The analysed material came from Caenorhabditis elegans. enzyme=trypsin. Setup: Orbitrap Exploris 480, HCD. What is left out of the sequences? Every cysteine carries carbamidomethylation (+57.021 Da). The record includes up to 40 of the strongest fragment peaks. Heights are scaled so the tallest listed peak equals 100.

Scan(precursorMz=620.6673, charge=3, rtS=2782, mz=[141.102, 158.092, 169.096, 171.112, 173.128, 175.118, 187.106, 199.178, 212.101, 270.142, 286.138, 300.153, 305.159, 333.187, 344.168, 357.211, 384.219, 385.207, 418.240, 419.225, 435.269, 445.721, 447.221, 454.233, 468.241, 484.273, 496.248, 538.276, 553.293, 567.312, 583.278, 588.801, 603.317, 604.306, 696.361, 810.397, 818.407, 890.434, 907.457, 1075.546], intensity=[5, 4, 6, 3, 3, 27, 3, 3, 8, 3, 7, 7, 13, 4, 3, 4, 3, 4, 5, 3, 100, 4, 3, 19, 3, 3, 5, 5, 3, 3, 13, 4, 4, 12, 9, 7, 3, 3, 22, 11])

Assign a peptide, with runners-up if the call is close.
LGDVVSITPAPNLSYGTR - 0.99

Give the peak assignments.
internal PA-CO 141.102 | y1-NH3 158.092 | internal PA 169.096 | b2 171.112 | y1 175.118 | internal VS 187.106 | internal PN 212.101 | internal TPA 270.142 | b3 286.138 | y3 333.187 | a4 357.211 | b4 385.207 | y8-NH3^2 445.721 | y8^2 454.233 | b5 484.273 | y4 496.248 | y10^2 538.276 | b6-H2O 553.293 | y5 583.278 | y11^2 588.801 | y6 696.361 | y8-NH3 890.434 | y8 907.457 | y10 1075.546

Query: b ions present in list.
b2, b3, b4 and b5.

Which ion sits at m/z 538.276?
m/z 538.276 is y10^2: the last 10 residues (PAPNLSYGTR), charge 2+.

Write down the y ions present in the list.
y1, y3, y4, y5, y6, y8, y10 and y11.

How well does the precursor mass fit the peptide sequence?
m/z calculated: 620.6669. Resulting error: +0.6 ppm.